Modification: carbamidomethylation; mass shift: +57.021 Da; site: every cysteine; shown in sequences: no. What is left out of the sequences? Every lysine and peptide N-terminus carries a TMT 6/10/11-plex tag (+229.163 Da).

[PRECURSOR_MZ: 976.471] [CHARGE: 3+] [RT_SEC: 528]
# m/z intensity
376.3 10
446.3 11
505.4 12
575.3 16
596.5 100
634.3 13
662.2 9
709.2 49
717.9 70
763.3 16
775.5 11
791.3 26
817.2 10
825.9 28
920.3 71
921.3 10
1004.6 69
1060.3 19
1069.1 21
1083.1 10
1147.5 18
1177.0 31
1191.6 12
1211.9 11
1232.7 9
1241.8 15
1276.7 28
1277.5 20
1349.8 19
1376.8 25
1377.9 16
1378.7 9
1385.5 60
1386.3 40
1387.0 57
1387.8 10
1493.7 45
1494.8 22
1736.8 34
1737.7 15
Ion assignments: 376.3 = y1, 505.4 = y2, 634.3 = y3, 763.3 = y4, 1191.6 = y6, 596.5 = y6²⁺, 717.9 = y8²⁺, 775.5 = y9²⁺, 825.9 = y10²⁺, 1004.6 = y13²⁺, 1069.1 = y14²⁺, 1177.0 = y16²⁺, 1241.8 = y17²⁺, 446.3 = b2, 575.3 = b3, 662.2 = b4, 791.3 = b5, 920.3 = b6, 1493.7 = b11, 1736.8 = b13, 1083.1 = b15²⁺, 1147.5 = b16²⁺, 1211.9 = b17²⁺, 1276.7 = b18²⁺, 1232.7 = y17-H2O²⁺, 921.3 = b6+i, 1494.8 = b11+i, 1737.7 = b13+i
Ranking:
#1 SEESEEPMETDQN[Deamidated]AKEEEK (0.95)
Modified residues: deamidation on N13
Intensity explained: 69%
Bond coverage: 13 of 18
Protein's organism: Mus musculus
Neutral mass: 2926.391 Da
Stretches of unproven order: S1-E2, P7-E9, Q12-N13, A14-K15

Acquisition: Organism(s): Mus musculus. The peptides result from digestion with trypsin. Acquisition: CID on Orbitrap Fusion Lumos. MS2 resolution: low (0.5 m/z tolerance).